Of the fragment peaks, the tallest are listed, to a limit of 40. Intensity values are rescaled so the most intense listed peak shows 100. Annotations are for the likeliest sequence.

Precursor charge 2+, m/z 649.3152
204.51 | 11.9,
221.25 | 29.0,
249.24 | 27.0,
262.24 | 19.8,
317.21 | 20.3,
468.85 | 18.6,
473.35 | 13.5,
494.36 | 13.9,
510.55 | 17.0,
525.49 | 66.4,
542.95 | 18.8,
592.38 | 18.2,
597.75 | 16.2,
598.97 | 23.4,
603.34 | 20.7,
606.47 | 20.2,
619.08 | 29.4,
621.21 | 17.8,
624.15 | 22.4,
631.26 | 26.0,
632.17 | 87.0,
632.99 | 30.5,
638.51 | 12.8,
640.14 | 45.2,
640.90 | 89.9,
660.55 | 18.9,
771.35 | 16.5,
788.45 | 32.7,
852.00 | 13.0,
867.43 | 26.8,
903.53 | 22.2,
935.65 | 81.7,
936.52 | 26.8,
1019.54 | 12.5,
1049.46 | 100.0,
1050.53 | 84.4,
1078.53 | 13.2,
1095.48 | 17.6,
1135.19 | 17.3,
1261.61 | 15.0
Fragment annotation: 317.21: y3 | 660.55: y6 | 788.45: y7 | 935.65: y8 | 1049.46: y9 | 525.49: y9++ | 598.97: y10++ | 249.24: b2 | 638.51: b5 | 867.43: b7 | 771.35: y7-NH3 | 621.21: b5-NH3 | 221.25: a2 | 640.14: parent-H2O++ | 936.52: y8 M+1 | 1050.53: y9 M+1
Candidate: TFNFQNDNLGK
Confidence: confident, 99%
Modifications: none; Molecular formula: C57H84N16O19; Calculated monoisotopic mass: 1296.6099 Da; Share of listed intensity explained: 52%; Backbone bonds with an ion: 7 of 10; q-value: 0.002; Protein's organism: Serendipita vermifera; Order not fixed by the main ion series: N6-D7, L9-K11

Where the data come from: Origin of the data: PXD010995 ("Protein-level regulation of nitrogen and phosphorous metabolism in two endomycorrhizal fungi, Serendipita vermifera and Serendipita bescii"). Derived from Serendipita vermifera MAFF 305830. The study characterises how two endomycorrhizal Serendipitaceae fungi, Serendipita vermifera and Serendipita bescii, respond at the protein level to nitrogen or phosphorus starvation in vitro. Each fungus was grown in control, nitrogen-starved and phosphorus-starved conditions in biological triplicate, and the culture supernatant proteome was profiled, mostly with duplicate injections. Experimental condition: method: 2D LC-MS/MS, LTQ Orbitrap. Digested with trypsin. Expect fragment mass errors of up to 0.5 m/z.